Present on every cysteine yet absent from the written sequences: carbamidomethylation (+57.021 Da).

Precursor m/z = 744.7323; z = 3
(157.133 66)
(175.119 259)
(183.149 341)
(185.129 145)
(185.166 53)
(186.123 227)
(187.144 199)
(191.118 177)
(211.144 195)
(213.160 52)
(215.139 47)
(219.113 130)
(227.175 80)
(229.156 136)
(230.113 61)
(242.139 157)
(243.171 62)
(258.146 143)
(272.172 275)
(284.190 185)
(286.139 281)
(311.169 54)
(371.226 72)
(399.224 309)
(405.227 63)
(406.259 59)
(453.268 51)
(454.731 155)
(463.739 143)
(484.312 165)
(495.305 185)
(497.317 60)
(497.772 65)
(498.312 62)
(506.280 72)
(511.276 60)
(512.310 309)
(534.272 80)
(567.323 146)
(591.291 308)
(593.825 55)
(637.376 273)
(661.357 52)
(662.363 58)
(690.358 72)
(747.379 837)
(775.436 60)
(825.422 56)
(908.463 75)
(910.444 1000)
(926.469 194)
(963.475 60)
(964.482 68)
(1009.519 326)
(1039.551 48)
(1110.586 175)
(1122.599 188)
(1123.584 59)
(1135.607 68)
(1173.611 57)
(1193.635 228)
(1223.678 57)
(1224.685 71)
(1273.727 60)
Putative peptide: AGKPNVSGNTIALVYGVGEVMR
Probability correct: 0.99
Mods: none
Formula: C97H162N28O30S
Mass error: +0.8 ppm
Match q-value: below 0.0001
From protein: Signal peptide peptidase SppA, 67K type (sppA, Q1CVH2)
Location: 368-389
Marked peaks: 157.13: internal-IA-CO; 175.12: y1; 185.13: internal-IA; 185.17: internal-LV-CO; 186.12: internal-GK; 187.14: internal-TI-CO; 213.16: internal-LV; 215.14: internal-TI; 286.14: internal-VGE; 311.17: internal-PNV; 405.23: y3; 454.73: b10-H2O++; 463.74: b10++; 511.28: b11-H2O++; 534.27: y4; 567.32: b6; 591.29: y5; 690.36: y6; 747.38: y7; 825.42: b9; 908.46: b10-H2O; 910.44: y8; 926.47: b10; 1009.52: y9; 1039.55: b11; 1110.59: b12; 1122.60: y10; 1193.64: y11; 1223.68: b13; 1224.69: b13 13C

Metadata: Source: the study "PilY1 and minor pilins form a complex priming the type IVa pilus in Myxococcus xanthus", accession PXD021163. The sample was obtained from Myxococcus xanthus DK 1622. Conditions of this sample: strain: DK1622 derivative. Digestion protease: trypsin. Measured on Q Exactive.